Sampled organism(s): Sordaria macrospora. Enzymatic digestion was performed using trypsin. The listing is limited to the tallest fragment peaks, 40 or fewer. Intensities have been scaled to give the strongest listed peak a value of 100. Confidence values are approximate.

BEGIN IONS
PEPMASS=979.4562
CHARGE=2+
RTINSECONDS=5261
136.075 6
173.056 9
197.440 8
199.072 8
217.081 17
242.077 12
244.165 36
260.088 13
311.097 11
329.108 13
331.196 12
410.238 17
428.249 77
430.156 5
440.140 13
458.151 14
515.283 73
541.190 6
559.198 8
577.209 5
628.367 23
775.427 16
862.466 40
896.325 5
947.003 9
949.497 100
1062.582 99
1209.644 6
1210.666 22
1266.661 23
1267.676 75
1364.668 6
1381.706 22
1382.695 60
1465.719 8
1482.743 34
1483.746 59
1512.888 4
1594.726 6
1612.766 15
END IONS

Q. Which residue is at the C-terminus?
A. Lysine (K)

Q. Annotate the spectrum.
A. 949.497 = y9; 1062.582 = y10; 428.249 = y4; 515.283 = y5; 1483.746 = y14 iso1; 862.466 = y8; 244.165 = y2; 1482.743 = y14; 1266.661 = y12; 628.367 = y6; 1381.706 = y13; 410.238 = y4-H2O; 217.081 = int. SE; 775.427 = y7; 458.151 = b5-H2O; 260.088 = b3; 329.108 = b4-H2O; 242.077 = b3-H2O; 331.196 = y3; 173.056 = b2; 559.198 = b6-H2O; 199.072 = int. SE-H2O; 1465.719 = y14-NH3; 1364.668 = y13-NH3; 1209.644 = y11; 577.209 = b6; 896.325 = b9

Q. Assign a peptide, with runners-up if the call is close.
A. DGSSETDGFLSSFLSPSPK
How sure: very high
Runners-up: none close

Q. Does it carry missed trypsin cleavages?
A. It has none.

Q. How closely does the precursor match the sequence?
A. The m/z should be 979.4549 in theory, so the error is +1.3 ppm.